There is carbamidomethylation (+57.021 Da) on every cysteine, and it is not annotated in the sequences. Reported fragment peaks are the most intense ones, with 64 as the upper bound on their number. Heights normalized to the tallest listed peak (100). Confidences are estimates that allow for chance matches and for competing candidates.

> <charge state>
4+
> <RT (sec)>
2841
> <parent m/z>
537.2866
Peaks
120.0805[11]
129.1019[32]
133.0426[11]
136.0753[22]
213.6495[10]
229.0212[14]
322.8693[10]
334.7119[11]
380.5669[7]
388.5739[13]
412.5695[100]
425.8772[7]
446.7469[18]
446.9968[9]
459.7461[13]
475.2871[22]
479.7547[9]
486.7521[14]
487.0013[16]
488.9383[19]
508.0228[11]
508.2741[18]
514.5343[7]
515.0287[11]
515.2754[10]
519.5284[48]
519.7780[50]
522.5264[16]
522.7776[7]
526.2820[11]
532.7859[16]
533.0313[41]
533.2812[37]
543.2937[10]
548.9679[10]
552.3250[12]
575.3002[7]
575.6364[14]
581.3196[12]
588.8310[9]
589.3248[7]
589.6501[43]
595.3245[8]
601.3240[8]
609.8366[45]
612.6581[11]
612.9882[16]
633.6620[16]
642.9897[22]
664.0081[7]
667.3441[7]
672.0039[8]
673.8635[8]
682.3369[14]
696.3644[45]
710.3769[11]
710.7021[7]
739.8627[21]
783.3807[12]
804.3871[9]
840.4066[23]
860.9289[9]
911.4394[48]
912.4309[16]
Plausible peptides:
- RLRLEAARPGDAGTYRCLA (near certain)
Modified residues: only the fixed ones | Elemental formula: C90H152N32O27S | Theoretical neutral mass: 2145.1225 Da | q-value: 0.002 | Protein's organism: Homo sapiens | Residues the ladder does not order: L2-R3, A6-R8, P9-D11, C17-A19
Identified fragments: b11^3 = 412.5695, y8 = 911.4394, b11-NH3^2 = 609.8366, precursor-NH3^4 = 533.0313, precursor-NH3^4 isotope = 533.2812, y7 = 840.4066, b8-NH3^2 = 475.2871, Y immonium = 136.0753, y14^2 = 739.8627, b14^3 = 488.9383, precursor-H2O^4 = 532.7859, y5 = 682.3369, b10-NH3^2 = 552.3250, y6 = 783.3807, C(cam) immonium = 133.0426, b5^2 = 334.7119, b15^3 = 543.2937, b8^3 = 322.8693, b3^2 = 213.6495, y16^2 = 860.9289, y15^2 = 804.3871, b13-NH3^2 = 673.8635, b16^3 = 595.3245, y18^3 = 664.0081

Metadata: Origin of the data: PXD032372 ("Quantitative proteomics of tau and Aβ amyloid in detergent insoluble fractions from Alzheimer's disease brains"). Sample organism: Homo sapiens. Sample details: material: frontal cortex; clinical group: Alzheimer's disease. Proteins were proteolysed with Lys-N. The mass spectrometer used was Orbitrap Eclipse, with HCD as the fragmentation method.